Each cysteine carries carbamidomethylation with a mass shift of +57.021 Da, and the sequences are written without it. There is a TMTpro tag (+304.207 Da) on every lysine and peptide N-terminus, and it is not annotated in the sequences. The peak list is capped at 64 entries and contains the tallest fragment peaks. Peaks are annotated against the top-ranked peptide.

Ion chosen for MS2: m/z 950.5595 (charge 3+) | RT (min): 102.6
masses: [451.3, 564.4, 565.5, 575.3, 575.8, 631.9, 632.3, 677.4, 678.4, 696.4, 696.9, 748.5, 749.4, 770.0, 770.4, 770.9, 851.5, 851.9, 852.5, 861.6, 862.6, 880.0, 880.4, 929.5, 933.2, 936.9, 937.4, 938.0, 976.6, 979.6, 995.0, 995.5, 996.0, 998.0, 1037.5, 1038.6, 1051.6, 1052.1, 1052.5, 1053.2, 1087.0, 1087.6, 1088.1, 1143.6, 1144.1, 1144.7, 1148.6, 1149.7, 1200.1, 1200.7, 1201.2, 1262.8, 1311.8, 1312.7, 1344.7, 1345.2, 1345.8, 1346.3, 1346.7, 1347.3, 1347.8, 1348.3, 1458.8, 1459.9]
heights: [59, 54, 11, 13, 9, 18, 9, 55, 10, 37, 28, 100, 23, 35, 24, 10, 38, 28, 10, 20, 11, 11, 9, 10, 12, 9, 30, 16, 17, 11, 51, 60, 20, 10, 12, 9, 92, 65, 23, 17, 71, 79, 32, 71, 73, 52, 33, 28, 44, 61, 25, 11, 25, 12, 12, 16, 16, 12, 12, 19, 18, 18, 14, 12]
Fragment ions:
451.3: y1+ +K
564.4: y2+ +L
677.4: y3+ +L
748.5: y4+ +A
861.6: y5+ +I
976.6: y6+ +D
1148.6: y8+ +GD
1311.8: y9+ +Y
1458.8: y10+ +F
979.6: b3+ +KNQ
1262.8: b6+ +GIL
631.9: b6++
696.4: b7++ +E
770.0: b8++ +F
880.0: b10++ +YG
937.4: b11++ +D
995.5: b12++ +D
1051.6: b13++ +I
1087.0: b14++ +A
1144.1: b15++ +L
1200.7: b16++ +L
575.3: b5++ or y8++
565.5: y2+ 13C
678.4: y3+ 13C
749.4: y4+ 13C
862.6: y5+ 13C
1312.7: y9+ 13C
1459.9: y10+ 13C
Putative IDs:
1. KNQGILEFYGDDIALLK: 99%
Mods: only the fixed ones
Molecular formula: C113[13C]21H216N24[15N]6O36
Precursor mass error: +1.6 ppm
Explained intensity: 53%
Backbone bonds with an ion: 12 of 16
Neutral mass: 2848.657 Da

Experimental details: Organism: Macaca mulatta. Conditions of this sample: run type: fraction series; material: seminal fluid; mixed conditions: pre-THC, moderate THC, heavy THC and post-discontinuation samples plus pooled reference. The sample was digested using trypsin. The data come from Orbitrap Fusion. Fragment masses are of low resolution, good to about 0.5 m/z.